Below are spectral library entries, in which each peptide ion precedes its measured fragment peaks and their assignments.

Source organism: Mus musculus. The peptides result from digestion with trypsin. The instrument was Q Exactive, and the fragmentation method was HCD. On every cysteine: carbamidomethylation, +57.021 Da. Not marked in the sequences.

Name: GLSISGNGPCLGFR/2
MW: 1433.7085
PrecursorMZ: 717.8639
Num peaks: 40
110.071 28
120.081 79 F immonium
129.102 59
130.086 25
136.076 60
143.118 33 a2
147.112 36
159.091 32
171.113 56 b2
173.129 45
175.120 46 y1
201.123 87
226.120 27
229.117 21
239.115 26
240.135 30 b3-H2O
258.144 34 b3
260.196 24
265.118 27
272.172 25
374.138 41
379.209 24 y3
557.782 71
616.327 36
662.829 70
750.375 22
779.352 34
805.388 20
806.389 48
880.394 20
928.478 23
977.461 41 y9
1013.581 28
1041.562 26
1047.502 32
1064.485 100 y10
1066.510 28
1099.535 42
1118.534 23
1227.598 21
Match probability: 0.99

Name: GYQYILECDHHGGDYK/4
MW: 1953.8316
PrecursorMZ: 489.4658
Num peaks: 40
136.076 100 Y immonium
144.081 20
147.113 27 y1
173.129 10
185.165 18
193.097 80 a2
213.159 10
221.091 16 b2
233.164 9
247.105 9
249.159 21 internal YI-CO
264.134 9
277.153 9 internal YI
310.176 67 y2
349.151 17 b3
367.138 9 internal HGGD
473.308 11
486.293 10
504.192 9
512.209 9 b4
539.247 15 y5
573.248 9
591.293 10
609.233 15 y10^2
609.736 15 y10^2 13C
627.340 14
631.355 18
656.396 8
665.776 22 y11^2
666.287 21
676.347 20
763.380 14
765.367 28
779.427 10
864.089 9
908.302 13
987.173 9
1356.677 10
1693.284 9
1700.578 8
Match probability: 0.99

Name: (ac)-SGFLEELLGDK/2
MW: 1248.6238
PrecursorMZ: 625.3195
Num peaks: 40
87.044 11
89.060 40
91.780 13
95.086 9
97.065 32
99.044 18
101.060 13
109.065 12
111.080 13
113.059 18
115.075 20
117.091 13
120.081 100 F immonium
123.080 23
127.075 12
129.102 15 y1-H2O
130.085 10 y1-NH3
131.070 10
133.085 45
136.075 12
147.112 17 y1
169.085 10
169.133 26
177.101 19
177.114 10
197.127 9
233.163 13
234.143 15
251.066 11
306.144 29 a3
309.129 10
319.160 29 y3
334.139 36 b3
432.243 16 y4
447.219 11 b4
631.699 9
674.366 17 y6
803.414 29 y7
916.499 27 y8
986.994 10
Match probability: 0.99

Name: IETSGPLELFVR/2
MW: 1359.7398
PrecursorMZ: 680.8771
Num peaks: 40
102.055 11 E immonium
110.072 12
120.081 39 F immonium
129.102 14
136.076 9
147.112 10
155.081 7 internal GP
169.097 7
171.076 9 internal TS-H2O
175.119 23 y1
183.149 9 internal PL-CO
185.164 7
189.087 11 internal TS
197.129 8
201.123 7
211.144 8 internal PL
213.087 8
215.139 92 a2
228.098 7
233.164 12
243.133 100 b2
274.187 9 y2
326.169 8 b3-H2O
344.180 12 b3
393.721 12
413.201 7 b4-H2O
421.257 19 y3
437.262 26 y7^2
465.772 9 y8^2
466.281 8
534.340 27 y4
663.382 24 y5
776.472 7 y6
786.436 17
873.518 51 y7
930.539 48 y8
1017.571 39 y9
1118.619 71 y10
1247.654 8 y11
1248.664 9 y11 13C
Match probability: 0.99

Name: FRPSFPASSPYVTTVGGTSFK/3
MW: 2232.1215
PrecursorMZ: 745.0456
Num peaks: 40
185.092 13 internal PS
185.128 17
185.164 12
233.128 42 internal PY-CO
238.118 14
249.160 17
261.123 41 internal PY
287.149 14 b2-NH3
294.182 13 y2
304.175 20 b2
348.191 46 y7^2
360.191 13 internal PYV
366.694 12 b6^2
381.212 14 y3
402.212 11 b7^2
471.235 14 b4-NH3
528.766 17 b10-H2O^2
539.283 18 y5
596.302 81 y6
628.825 18 y12^2
635.330 43 b5
695.372 38 y7
796.416 42 y8
803.421 24 b7
872.439 13 b8-H2O
874.405 11
890.449 13 b8
897.468 100 y9
914.483 78
949.486 27 a9
959.475 38 b9-H2O
977.483 55 b9
996.534 41 y10
1028.525 52
1141.609 17
1159.593 22 y11
1237.590 23 b11
1238.606 23
1256.656 29 y12
1304.665 11
Match probability: 0.99